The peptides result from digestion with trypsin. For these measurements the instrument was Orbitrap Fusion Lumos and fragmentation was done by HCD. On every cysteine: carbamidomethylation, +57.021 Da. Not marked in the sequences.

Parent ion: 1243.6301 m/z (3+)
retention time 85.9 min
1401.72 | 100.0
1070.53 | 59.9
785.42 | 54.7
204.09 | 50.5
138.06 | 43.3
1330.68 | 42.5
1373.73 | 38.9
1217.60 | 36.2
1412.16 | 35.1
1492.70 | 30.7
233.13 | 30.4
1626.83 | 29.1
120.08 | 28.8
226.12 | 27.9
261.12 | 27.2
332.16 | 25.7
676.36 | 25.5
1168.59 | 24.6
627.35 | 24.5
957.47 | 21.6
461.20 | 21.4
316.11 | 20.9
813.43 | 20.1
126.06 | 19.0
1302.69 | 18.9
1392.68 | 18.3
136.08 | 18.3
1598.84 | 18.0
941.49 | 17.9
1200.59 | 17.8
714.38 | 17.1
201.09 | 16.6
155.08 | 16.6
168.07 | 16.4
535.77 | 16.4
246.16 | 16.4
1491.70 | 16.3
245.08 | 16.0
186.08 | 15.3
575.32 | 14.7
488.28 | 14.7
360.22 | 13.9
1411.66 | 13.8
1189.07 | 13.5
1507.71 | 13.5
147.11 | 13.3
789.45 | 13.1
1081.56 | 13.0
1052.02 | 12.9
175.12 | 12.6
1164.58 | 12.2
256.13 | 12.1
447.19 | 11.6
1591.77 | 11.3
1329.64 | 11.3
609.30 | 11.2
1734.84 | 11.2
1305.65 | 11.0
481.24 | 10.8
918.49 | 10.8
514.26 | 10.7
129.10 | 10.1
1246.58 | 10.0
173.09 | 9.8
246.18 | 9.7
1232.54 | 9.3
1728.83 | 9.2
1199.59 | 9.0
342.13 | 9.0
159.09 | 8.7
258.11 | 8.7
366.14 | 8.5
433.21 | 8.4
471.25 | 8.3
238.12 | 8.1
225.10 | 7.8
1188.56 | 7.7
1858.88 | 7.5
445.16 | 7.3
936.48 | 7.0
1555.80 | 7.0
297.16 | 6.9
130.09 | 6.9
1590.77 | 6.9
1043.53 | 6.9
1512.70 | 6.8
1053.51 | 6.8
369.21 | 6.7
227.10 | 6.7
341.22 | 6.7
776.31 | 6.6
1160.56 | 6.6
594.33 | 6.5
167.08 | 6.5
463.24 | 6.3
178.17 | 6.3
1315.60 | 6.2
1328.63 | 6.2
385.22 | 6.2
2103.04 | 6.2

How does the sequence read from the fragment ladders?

Precursor at m/z 1243.6301 and 3+, hence neutral mass 3727.868 Da.

Stepping through the y ions from the C-terminus, beginning from water plus a proton (19.018):
y1 147.11: +128.09 = K
y2 246.18: +99.07 = V
y3 360.22: +114.04 = N
y4 488.28: +128.06 = Q
y5 575.32: +87.04 = S
y6 676.36: +101.04 = T
y7 789.45: +113.09 = L/I
y8 918.49: +129.04 = E
y9 1081.56: +163.07 = Y
y10 1168.59: +87.03 = S
y11 1305.65: +137.06 = H
y12 1392.68: +87.03 = S
y13 1507.71: +115.03 = D
y15 1734.84: +227.13 = a gap, perhaps A + R, or L/I + N, or Q + V
y ion 2103.04: +368.20 = unidentified residues
Between the last y ion and the whole peptide (MH+): 1625.84 = unidentified residues

b series | from N-terminus | start H+ (1.007):
b ion 385.22: +384.21 = unidentified residues
b ion 514.26: +129.04 = E
b ion 627.35: +113.09 = L/I
b ion 813.43: +186.08 = W
b ion 941.49: +128.06 = Q
b ion 1070.53: +129.04 = E
b ion 1217.60: +147.07 = F
b ion 1330.68: +113.08 = L/I
b ion 1401.72: +71.04 = A
b ion 1555.80: +154.08 = a gap, perhaps G + P
b ion 1626.83: +71.03 = A

The steps fix [384.21 Da]ELWQEFLA[154.08 Da]A[368.20 Da][227.13 Da]DSHSYELTSQNVK, where a mass stands for residues that they leave open. L = Leu or Ile.

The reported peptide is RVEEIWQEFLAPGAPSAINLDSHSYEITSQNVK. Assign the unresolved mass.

384.21 Da is RVE, whose residues add up to 384.212.
154.08 Da is PG, whose residues add up to 154.074.
368.20 Da is PSAI, whose residues add up to 368.206.
227.13 Da is NL, whose residues add up to 227.127.
Total: 3727.848 Da calculated, 3727.868 Da from the precursor.

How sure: 99%
Peak identities: b2-NH3^2 = 120.08; y1-H2O = 129.10; y1-NH3 = 130.09; imm Y = 136.08; y1 = 147.11; int(PG) = 155.08; imm W = 159.09; int(SH) = 225.10; int(APG) = 226.12; int(APS-H2O) = 238.12; y2 = 246.18; int(APS) = 256.13; int(QE) = 258.11; int(APGA) = 297.16; int(INL) = 341.22; y3 = 360.22; int(PSAI) = 369.21; b3 = 385.22; b7^2 = 471.25; int(PGAPSA) = 481.24; y4 = 488.28; b4 = 514.26; b8^2 = 535.77; y5 = 575.32; b9^2 = 609.30; b5 = 627.35; y6 = 676.36; y7 = 789.45; b6 = 813.43; y8 = 918.49; b7 = 941.49; y19^2 = 1052.02; b8 = 1070.53; y9 = 1081.56; y22^2 = 1164.58; y10 = 1168.59; b9-H2O = 1199.59; b9 = 1217.60; a10 = 1302.69; y11 = 1305.65; b10 = 1330.68; a11 = 1373.73; y12 = 1392.68; b11 = 1401.72; y13 = 1507.71; b13 = 1555.80; a14 = 1598.84; b14 = 1626.83; y31-NH3^2 = 1728.83; y15 = 1734.84; y19 = 2103.04
Likely co-fragmented peptide: AEDEPYAEPYADYGGLQEHVYEEIGDAPELEAR (3+, m/z 1242.56): y1 = 175.12; b2 = 201.09; y2 = 246.16; b3 = 316.11; b4 = 445.16; y6 = 714.38; b7 = 776.31; y7 = 785.42; y9 = 957.47; y12 = 1328.63; y13 = 1491.70; y14 = 1590.77